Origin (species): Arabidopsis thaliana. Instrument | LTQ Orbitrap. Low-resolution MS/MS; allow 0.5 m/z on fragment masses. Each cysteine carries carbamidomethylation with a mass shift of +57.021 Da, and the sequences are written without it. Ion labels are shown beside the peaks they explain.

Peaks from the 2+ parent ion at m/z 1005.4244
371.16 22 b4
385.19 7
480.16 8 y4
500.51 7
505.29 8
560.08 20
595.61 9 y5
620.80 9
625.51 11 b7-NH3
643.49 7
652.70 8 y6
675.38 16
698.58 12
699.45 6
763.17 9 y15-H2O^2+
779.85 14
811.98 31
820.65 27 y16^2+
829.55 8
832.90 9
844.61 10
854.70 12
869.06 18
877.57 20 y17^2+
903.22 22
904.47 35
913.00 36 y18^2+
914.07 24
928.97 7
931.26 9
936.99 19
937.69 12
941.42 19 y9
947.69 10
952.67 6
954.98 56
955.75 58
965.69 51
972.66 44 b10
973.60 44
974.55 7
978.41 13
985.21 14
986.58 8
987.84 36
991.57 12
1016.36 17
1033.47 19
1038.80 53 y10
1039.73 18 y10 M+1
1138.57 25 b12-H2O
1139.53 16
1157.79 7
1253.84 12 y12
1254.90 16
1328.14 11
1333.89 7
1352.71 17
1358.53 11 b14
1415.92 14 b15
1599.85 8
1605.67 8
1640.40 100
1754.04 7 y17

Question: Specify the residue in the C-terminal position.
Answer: Lysine (K).

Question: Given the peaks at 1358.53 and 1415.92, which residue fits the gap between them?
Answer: The gap comes to 57.39. The residue that fits is glycine (G), residue mass 57.02.

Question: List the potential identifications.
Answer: NAANPSSDNTPSDSGDVM(+15.99)SK, confident, 99%

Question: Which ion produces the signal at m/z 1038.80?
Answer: m/z 1038.80 corresponds to y10, i.e. the last 10 residues (PSDSGDVMSK), charge 1+.